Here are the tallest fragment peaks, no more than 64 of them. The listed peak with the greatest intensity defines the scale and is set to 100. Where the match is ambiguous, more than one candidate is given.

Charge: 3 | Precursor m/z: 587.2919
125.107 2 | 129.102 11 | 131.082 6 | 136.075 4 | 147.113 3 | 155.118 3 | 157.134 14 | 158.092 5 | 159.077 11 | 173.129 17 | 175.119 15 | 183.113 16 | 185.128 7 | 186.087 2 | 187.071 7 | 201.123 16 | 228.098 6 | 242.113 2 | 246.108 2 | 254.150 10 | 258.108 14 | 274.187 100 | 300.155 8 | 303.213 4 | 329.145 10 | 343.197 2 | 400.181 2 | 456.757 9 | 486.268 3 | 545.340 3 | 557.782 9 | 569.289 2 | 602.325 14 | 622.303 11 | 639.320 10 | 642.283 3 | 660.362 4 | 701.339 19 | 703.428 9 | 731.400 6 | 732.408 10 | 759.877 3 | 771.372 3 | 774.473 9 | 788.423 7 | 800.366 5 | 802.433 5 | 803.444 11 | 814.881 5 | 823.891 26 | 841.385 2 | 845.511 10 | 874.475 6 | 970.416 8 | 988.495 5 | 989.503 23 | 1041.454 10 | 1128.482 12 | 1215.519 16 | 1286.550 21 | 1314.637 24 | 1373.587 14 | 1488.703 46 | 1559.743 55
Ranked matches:
* LSASSAESDAAQRPDVR (0.99)
Calculated mass: 1758.8497 Da | Backbone bonds with an ion: 11 of 16 | From protein: Clr5 domain-containing protein (SMACR_08918, A0A8S8ZER7) | Species: Sordaria macrospora | Residues whose order the peaks leave open: S8-D9, A10-R13, P14-D15
Assignments:
ion	m/z
y1	175.119
y2	274.187
y4	486.268
y8 2+	456.757
y10 2+	557.782
y11 2+	622.303
y12	1314.637
y13 2+	701.339
y14	1488.703
y15	1559.743
y16 2+	823.891
b2	201.123
y1-NH3	158.092
y15-H2O 2+	771.372
y16-H2O 2+	814.881
b2-H2O	183.113
b3-H2O	254.150
a2	173.129
int. SA-CO	131.082
int. SA	159.077
int. DA	187.071
int. SAS-H2O	228.098
int. SAS	246.108
int. DAA	258.108
Probably co-isolated: ALDAAADIEKR, 2+, precursor 586.82. Ions: b2 185.128, b3 300.155, y2 303.213, y4 545.340, y5 660.362, y6 731.400

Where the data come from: The sample is from Sordaria macrospora. The sample: strain: R19027 (wild type); genotype: wild type; genome: PRJNA391581; material: mycelium; time: 7 days; medium: BMM liquid medium; method: trypsin digestion, pH 8. Proteins were subjected to digestion with trypsin.